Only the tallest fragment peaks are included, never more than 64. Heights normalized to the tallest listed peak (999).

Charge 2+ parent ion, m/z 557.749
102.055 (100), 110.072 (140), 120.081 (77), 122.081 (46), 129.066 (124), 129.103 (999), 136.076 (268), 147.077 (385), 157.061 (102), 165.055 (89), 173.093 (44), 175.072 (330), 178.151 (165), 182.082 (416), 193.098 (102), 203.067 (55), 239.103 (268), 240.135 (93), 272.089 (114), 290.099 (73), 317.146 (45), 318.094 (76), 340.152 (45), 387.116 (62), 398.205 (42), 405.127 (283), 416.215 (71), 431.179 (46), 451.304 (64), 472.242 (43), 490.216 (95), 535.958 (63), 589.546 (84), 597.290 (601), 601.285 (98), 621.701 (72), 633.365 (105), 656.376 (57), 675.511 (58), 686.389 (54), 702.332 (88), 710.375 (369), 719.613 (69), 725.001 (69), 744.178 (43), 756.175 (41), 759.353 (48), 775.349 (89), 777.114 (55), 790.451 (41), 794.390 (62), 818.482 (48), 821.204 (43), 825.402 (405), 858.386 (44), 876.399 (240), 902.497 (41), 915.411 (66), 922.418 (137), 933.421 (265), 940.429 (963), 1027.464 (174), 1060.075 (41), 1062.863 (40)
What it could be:
1) SSDDIKETGY (confident, 99%)
Modifications: none
Elemental formula: C46H71N11O21
Intensity explained: 64%
Backbone bonds with an ion: 8 of 9
Species: Homo sapiens
Order taken from the database: K6-E7
Peak identities: y8 (940.429), y5 (597.290), y1 (182.082), y7 (825.402), a2 (147.077), y6 (710.375), b2 (175.072), b4 (405.127), y2 (239.103), Imm-Y (136.076), b9 (933.421), b8 (876.399), y9 (1027.464), y8-H2O (922.418), b3-H2O (272.089), b2-H2O (157.061), Imm-E (102.055), b7 (775.349), int(SDD) (318.094), b3 (290.099), int(KETG) (416.215), b9-H2O (915.411), b4-H2O (387.116), int(SD) (203.067), int(SDDI) (431.179), y3 (340.152), b8-H2O (858.386), int(DDIK) (472.242)

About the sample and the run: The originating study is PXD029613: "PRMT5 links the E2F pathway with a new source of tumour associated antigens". Organism(s): Homo sapiens. Sample details: strain: HCT116; material: colon cancer cells. The peptides were analyzed without enzymatic digestion. These spectra were measured on Orbitrap Fusion Lumos.